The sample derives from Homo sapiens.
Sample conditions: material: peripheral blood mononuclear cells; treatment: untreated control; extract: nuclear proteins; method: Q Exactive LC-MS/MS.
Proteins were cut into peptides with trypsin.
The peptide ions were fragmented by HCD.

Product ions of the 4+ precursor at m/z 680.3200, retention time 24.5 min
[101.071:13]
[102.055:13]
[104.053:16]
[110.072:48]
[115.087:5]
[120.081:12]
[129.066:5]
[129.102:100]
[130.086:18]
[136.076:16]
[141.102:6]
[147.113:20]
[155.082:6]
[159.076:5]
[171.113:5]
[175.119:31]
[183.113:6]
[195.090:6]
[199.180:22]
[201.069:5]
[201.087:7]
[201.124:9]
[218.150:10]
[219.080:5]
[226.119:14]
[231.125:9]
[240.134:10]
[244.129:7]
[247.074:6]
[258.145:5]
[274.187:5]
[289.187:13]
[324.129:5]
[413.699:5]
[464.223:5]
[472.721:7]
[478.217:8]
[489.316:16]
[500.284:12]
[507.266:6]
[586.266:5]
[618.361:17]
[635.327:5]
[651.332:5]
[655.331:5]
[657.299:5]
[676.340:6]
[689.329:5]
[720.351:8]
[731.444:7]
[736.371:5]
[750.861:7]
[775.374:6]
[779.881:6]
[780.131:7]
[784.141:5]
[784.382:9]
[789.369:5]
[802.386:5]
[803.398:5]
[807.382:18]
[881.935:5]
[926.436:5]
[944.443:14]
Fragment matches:
147.113 → y1 +K
218.150 → y2 +A
289.187 → y3 +A
720.351 → y7
807.382 → y8 +S
944.443 → y9 +H
472.721 → y9^2+
750.861 → y14^2+
881.935 → y16^2+ +YV
247.074 → b2 +MD
689.329 → b7
413.699 → b8^2+ +H
478.217 → b9^2+ +E
129.102 → y1-H2O
130.086 → y1-NH3
201.124 → y2-NH3
244.129 → y5-H2O^2+
789.369 → y8-H2O
926.436 → y9-H2O
219.080 → a2
240.134 → int SAV-H2O
258.145 → int SAV
324.129 → int GHE
101.071 → immonium Q
102.055 → immonium E
104.053 → immonium M
110.072 → immonium H
136.076 → immonium Y
Top hit: MDKSAVGHEYVAEVEKHSSQTDAAK as its M+1 isotope
Assignment confidence: fairly confident, 90%
Competing matches: nothing close
Mods: none; Chemical formula: C114H181N33O42S; Intensity explained: 58%; Cleavages seen: 11 of 24; Species: Homo sapiens; Order not shown by the fragments: M1-D2, K3-G7, Y10-V11, A12-K16, S19-D22